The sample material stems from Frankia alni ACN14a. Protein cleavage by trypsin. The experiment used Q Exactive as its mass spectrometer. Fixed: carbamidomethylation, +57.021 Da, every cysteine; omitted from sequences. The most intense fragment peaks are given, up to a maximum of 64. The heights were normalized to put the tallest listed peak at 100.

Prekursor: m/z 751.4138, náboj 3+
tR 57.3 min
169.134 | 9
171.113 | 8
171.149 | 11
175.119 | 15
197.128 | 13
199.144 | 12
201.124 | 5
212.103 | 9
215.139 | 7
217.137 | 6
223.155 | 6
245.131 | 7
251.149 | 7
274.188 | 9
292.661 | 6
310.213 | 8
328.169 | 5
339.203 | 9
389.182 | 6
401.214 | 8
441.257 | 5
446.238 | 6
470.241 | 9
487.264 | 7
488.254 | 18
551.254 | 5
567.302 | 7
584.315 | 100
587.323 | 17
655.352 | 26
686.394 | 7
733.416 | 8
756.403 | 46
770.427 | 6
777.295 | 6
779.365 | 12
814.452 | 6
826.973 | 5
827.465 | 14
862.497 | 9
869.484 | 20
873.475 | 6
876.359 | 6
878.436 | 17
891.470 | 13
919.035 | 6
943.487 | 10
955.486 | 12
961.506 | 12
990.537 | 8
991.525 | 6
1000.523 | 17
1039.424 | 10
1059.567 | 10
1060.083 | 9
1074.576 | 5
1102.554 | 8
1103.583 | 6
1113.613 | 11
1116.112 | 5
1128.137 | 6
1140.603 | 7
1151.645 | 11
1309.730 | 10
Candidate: VVMSAVVGAEPVIMLTAPGPASR - fairly high, 90%
Modified residues: none | Formula: C99H170N26O29S2 | Monoisotopic mass: 2251.2068 Da | Mass error: +5.6 ppm | Explained intensity: 57% | Bond coverage: 14 of 22 | Protein: Beta-ketoadipyl CoA thiolase with thiolase-like domain, phenylacetic acid metabolism (FRAAL3092, Q0RL69) | Order not fixed by the main ion series: M3-A5, G8-A9, P11-V12, G19-S22
Labelled peaks: int(PV-CO) = 169.134; int(AV) = 171.113; a2 = 171.149; y1 = 175.119; int(PV) = 197.128; b2 = 199.144; int(LT) = 215.139; int(IM-CO) = 217.137; int(IM) = 245.131; y6 2+ = 292.661; int(PVI) = 310.213; b5-H2O = 470.241; y5 = 487.264; b5 = 488.254; y6 = 584.315; b6 = 587.323; y7 = 655.352; b7 = 686.394; y8 = 756.403; b9 = 814.452; y9 = 869.484; b10 = 943.487; y10 = 1000.523; y11 = 1113.613; y13 = 1309.730